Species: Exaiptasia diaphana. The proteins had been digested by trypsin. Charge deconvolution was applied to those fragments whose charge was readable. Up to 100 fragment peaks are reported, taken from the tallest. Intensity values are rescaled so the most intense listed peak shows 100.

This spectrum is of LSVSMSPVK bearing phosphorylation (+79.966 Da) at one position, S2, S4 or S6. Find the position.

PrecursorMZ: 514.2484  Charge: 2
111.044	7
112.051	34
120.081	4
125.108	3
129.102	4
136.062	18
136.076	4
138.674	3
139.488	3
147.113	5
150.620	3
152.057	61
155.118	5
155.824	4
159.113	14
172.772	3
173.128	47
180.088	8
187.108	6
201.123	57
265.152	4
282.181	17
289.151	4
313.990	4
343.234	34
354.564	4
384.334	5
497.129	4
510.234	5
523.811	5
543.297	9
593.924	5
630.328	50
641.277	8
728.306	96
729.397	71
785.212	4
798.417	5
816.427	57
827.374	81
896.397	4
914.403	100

y4 at 510.234 and y5 at 641.277 will fit S6 but will not fit S4. Modification at S6 explains b2 at 201.123, y6 at 728.306 and y7 at 827.374; modification at S2 does not. site: S6 | peptide: LSVSMS[+79.9663]PVK.

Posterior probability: 99%
Fragment ions: 914.40 [y8]; 728.31 [y6]; 827.37 [y7]; 729.40 [y7-H3PO4]; 816.43 [y8-H3PO4]; 201.12 [b2]; 630.33 [y6-H3PO4]; 173.13 [a2]; 343.23 [y3]; 282.18 [b3-H2O]; 159.11 [int(SV-CO)]; 543.30 [y5-H3PO4]; 641.28 [y5]; 187.11 [int(SV)]; 147.11 [y1]; 510.23 [y4]; 129.10 [y1-H2O]; 896.40 [y8-H2O]